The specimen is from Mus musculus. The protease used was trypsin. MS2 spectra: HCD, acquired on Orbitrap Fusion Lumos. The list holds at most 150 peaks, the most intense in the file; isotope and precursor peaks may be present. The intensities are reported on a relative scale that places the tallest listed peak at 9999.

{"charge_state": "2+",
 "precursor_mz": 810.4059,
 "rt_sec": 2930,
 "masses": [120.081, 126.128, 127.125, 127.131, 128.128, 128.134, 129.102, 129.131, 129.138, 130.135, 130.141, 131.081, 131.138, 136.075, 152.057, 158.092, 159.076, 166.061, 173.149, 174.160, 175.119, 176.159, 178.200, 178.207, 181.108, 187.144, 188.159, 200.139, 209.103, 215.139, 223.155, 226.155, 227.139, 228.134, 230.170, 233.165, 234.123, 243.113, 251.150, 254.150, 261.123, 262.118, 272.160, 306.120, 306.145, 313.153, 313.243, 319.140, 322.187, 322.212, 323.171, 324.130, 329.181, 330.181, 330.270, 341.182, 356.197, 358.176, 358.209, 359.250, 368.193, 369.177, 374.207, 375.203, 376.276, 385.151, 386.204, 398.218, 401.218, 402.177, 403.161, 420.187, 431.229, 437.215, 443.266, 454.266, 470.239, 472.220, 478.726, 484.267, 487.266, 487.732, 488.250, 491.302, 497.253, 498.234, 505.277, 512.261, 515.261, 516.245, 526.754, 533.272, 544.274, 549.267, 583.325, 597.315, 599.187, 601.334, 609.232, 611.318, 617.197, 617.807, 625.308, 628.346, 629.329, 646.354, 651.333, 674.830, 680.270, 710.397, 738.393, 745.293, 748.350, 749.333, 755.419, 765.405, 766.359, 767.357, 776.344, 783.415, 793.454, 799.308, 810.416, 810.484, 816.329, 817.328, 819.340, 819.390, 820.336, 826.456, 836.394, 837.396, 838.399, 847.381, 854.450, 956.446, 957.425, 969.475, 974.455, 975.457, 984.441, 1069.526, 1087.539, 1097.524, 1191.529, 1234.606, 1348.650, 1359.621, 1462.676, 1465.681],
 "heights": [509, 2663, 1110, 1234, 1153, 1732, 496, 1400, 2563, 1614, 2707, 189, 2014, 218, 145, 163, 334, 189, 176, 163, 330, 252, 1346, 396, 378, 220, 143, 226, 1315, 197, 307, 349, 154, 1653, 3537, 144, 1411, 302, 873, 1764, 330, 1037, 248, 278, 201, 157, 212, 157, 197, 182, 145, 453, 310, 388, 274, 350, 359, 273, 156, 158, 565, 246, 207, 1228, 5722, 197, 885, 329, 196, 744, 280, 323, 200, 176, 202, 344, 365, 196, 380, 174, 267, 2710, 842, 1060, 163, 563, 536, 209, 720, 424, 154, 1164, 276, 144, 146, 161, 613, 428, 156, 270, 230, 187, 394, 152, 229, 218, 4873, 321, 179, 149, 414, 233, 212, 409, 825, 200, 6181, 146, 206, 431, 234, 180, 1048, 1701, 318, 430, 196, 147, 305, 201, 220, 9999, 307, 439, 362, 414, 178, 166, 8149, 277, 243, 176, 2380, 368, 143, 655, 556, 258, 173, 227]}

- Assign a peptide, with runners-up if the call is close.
  GTINFLHADC[Carbamidomethyl]DK[TMT6plex]
Probability correct: 0.99

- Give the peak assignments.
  {"120.081": "F immonium", "126.128": "reporter ion", "127.125": "reporter ion", "127.131": "reporter ion", "128.128": "reporter ion", "128.134": "reporter ion", "129.131": "reporter ion", "129.138": "reporter ion", "130.135": "reporter ion", "130.141": "reporter ion", "131.138": "reporter ion", "159.076": "b2", "181.108": "int HA-CO", "187.144": "int TI-CO", "200.139": "int IN-CO", "209.103": "int HA", "215.139": "int TI", "223.155": "int LH-CO", "228.134": "int IN", "230.170": "cleaved tag", "234.123": "int NF-CO", "251.150": "int LH", "254.150": "b3-H2O", "262.118": "int NF", "272.160": "b3", "322.187": "int LHA", "324.130": "int HAD", "329.181": "int TIN", "358.209": "a4", "359.250": "y1-NH3", "368.193": "b4-H2O", "369.177": "b4-NH3", "375.203": "int INF", "376.276": "y1", "386.204": "b4", "398.218": "int FLH", "437.215": "int LHAD", "478.726": "y6-H2O(2+)", "487.732": "y6(2+)", "491.302": "y2", "505.277": "a5", "512.261": "int NFLH", "515.261": "b5-H2O", "516.245": "b5-NH3", "533.272": "b5", "544.274": "y7(2+)", "617.807": "y8(2+)", "628.346": "b6-H2O", "629.329": "b6-NH3", "646.354": "b6", "651.333": "y3", "674.830": "y9(2+)", "748.350": "y4-H2O", "749.333": "y4-NH3", "755.419": "a7", "765.405": "b7-H2O", "766.359": "y4", "767.357": "y4 isotope", "783.415": "b7", "819.390": "y5-H2O", "826.456": "a8", "837.396": "y5", "838.399": "y5 isotope", "854.450": "b8", "956.446": "y6-H2O", "957.425": "y6-NH3", "969.475": "b9", "974.455": "y6", "975.457": "y6 isotope", "1069.526": "y7-H2O", "1087.539": "y7", "1234.606": "y8", "1348.650": "y9"}